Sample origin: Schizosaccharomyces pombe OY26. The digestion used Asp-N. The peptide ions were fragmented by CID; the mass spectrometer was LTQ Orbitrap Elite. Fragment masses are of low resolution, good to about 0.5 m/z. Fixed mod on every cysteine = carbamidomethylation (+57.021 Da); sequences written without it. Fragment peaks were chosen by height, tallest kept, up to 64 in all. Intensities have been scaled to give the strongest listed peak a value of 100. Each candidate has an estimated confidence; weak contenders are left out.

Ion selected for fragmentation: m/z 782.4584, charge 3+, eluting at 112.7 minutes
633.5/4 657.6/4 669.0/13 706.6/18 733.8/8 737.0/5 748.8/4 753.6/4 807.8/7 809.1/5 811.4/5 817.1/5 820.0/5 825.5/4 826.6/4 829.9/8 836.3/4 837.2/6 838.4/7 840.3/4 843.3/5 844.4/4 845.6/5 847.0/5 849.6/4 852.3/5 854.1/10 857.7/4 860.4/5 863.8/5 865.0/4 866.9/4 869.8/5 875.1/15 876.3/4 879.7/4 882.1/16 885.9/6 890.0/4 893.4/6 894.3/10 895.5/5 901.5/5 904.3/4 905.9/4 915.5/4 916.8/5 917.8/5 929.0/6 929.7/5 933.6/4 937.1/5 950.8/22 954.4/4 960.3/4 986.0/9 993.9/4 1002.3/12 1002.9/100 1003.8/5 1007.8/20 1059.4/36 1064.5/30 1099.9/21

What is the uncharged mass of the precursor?
Neutral mass: 2344.353 Da; formula: (m/z − 1.00728) × 3.

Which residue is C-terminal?
Glutamate [E].

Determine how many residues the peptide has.
Length: 21 residues.

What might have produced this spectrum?
* DILPSLELAAQQRRPLVIIAE [firm]

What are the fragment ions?
- y18^2+, 1002.9
- y19^2+, 1059.4
- b19^2+, 1064.5
- b20^2+, 1099.9
- b18^2+, 1007.8
- y19^3+, 706.6
- y18^3+, 669.0
- y15^2+, 854.1
- b20^3+, 733.8

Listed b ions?
b18, b19 and b20.